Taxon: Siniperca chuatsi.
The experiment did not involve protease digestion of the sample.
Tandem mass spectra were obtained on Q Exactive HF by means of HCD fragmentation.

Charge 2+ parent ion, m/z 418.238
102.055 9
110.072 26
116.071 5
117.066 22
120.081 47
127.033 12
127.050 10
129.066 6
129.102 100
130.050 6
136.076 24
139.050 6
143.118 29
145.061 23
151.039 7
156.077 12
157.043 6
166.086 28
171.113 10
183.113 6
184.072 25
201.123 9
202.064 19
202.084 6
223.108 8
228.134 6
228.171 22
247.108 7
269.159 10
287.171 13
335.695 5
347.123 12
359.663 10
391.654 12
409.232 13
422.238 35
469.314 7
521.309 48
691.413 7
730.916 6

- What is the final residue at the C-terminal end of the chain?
  Phenylalanine, written F.

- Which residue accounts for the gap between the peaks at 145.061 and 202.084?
  With a residue mass of 57.021, glycine (G) matches the gap of 57.023.

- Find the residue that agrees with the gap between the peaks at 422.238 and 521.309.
  The gap equals 99.071 and corresponds to valine (V), which has a residue mass of 99.068.

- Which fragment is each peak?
  117.066  a2
120.081  imm F
127.050  b2-H2O
129.066  int. AG
143.118  int. GL-CO
145.061  b2
166.086  y1
171.113  int. GL
184.072  b3-H2O
202.084  b3
223.108  y2
228.171  int. VK
335.695  b8++
409.232  prec-H2O++
422.238  y4
521.309  y5
691.413  y7

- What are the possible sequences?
  GSGLVKAGF, probability 99%

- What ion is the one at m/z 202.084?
  The peak at m/z 202.084 is b3: the first 3 residues (GSG), charge 1+.